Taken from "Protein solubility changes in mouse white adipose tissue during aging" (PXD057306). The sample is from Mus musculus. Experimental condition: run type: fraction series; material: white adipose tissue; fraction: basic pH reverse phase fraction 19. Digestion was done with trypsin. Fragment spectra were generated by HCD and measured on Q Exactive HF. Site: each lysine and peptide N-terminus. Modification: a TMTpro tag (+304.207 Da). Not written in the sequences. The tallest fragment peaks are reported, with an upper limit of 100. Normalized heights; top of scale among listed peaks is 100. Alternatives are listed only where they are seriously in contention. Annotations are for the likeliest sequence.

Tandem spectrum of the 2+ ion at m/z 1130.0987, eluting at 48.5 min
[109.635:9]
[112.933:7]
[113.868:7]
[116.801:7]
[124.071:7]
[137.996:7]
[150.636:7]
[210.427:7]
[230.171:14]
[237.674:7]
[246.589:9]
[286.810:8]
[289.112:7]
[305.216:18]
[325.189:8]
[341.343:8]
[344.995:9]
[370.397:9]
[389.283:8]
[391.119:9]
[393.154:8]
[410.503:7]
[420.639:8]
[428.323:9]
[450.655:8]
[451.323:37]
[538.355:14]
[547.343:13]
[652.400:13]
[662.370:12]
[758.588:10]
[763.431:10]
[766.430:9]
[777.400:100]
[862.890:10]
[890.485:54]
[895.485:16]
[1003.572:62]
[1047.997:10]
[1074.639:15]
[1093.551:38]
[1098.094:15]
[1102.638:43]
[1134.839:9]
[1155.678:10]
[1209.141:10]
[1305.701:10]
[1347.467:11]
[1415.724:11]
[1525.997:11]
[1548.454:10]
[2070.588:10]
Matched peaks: 451.323 y1+ +K; 538.355 y2+ +S; 652.400 y3+ +N; 895.485 y5+ +DQ; 547.343 b2+ +LE; 662.370 b3+ +D; 777.400 b4+ +D; 890.485 b5+ +I; 1003.572 b6+ +L; 1102.638 b7+ +V; 763.431 y4-NH3+; 1093.551 y7-CH4SO+; 1305.701 y9-CH4SO+; 1415.724 b10-CH4SO+; 1074.639 a7+; 1098.094 prec-CH4SO++; 305.216 intact tag
Top hit: LEDDILVM[+15.9949]DDQNSK
Conf.: 99%
Modified residues: oxidation on M8
Theoretical neutral mass: 2258.1597 Da
Matched intensity: 62%
Bonds covered: 10 of 13
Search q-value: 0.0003
Protein: Myosin-11 (Myh11, O08638)
Position in protein: 983-996
Taxon: Mus musculus
Measured neutral mass: 2258.183 Da
Order not fixed by the main ion series: L1-E2, M8-D9, D10-Q11